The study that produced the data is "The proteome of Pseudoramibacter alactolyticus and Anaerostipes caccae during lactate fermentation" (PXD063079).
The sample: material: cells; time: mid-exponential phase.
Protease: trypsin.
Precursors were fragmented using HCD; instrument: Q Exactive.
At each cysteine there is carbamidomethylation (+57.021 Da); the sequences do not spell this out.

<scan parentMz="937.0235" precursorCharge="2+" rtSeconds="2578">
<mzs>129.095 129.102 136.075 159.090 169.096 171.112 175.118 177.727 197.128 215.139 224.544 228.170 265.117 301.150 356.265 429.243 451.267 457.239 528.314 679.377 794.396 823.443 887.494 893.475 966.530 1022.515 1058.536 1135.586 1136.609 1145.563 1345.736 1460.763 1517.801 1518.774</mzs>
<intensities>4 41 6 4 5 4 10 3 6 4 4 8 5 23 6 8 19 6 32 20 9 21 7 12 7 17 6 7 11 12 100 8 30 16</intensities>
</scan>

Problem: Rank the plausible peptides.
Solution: VKKGDPLLEVDLDYLR
Chance of being right: 99%
Runners-up: none in contention

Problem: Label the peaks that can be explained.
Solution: 175.118 y1, 451.267 y3, 679.377 y5, 893.475 y7, 1022.515 y8, 1345.736 y11, 1460.763 y12, 823.443 y14++, 887.494 y15++, 228.170 b2, 356.265 b3, 528.314 b5, 301.150 internal-KGD, 429.243 internal-KKGD, 136.075 imm Y

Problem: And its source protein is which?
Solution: PTS system, glucose-like IIB component (HMP0721_1364, E6MH79, Pseudoramibacter alactolyticus), residues 672 to 687.

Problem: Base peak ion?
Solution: The peak at m/z 1345.736 is y11: the last 11 residues (PLLEVDLDYLR), charge 1+.

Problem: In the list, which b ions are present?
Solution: b2, b3 and b5.

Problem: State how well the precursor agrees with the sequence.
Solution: The calculated m/z comes out at 937.0251, for an error of -1.7 ppm.